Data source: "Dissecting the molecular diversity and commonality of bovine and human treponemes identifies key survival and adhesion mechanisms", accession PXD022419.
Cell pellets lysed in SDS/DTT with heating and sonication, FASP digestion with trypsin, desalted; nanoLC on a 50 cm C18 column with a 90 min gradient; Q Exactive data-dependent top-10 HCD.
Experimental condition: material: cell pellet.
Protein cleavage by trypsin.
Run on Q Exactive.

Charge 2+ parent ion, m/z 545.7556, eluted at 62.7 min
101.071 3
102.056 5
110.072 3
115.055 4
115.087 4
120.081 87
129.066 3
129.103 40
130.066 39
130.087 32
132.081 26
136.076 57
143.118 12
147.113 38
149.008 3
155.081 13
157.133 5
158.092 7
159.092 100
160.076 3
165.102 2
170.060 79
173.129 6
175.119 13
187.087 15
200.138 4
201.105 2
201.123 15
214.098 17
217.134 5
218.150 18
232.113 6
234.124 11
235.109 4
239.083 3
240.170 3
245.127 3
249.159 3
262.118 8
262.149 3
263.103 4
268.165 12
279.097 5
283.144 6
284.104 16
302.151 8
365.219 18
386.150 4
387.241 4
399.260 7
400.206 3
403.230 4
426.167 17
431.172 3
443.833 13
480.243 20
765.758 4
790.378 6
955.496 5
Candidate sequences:
1. WNFYDFAK [high, 99%]
Modified residues: none
Elemental formula: C55H67N11O13
Calculated monoisotopic mass: 1089.4920 Da
Precursor mass error: +4.3 ppm
Share of listed intensity explained: 59%
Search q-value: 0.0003
Measured neutral mass: 1089.497 Da
Order not fixed by the main ion series: W1-N2, F3-Y4
Peak assignments: 159.092 Imm-W; 120.081 Imm-F; 136.076 Imm-Y; 129.103 y1-H2O; 147.113 y1; 130.087 y1-NH3; 480.243 y4; 365.219 y3; 218.150 y2; 426.167 int(FYD); 284.104 b2-NH3; 201.123 y2-NH3; 234.124 int(NF-CO); 262.118 int(NF); 790.378 y6; 232.113 y4-NH3++; 279.097 int(YD); 263.103 int(DF); 200.138 y2-H2O; 235.109 int(DF-CO); 431.172 b3-NH3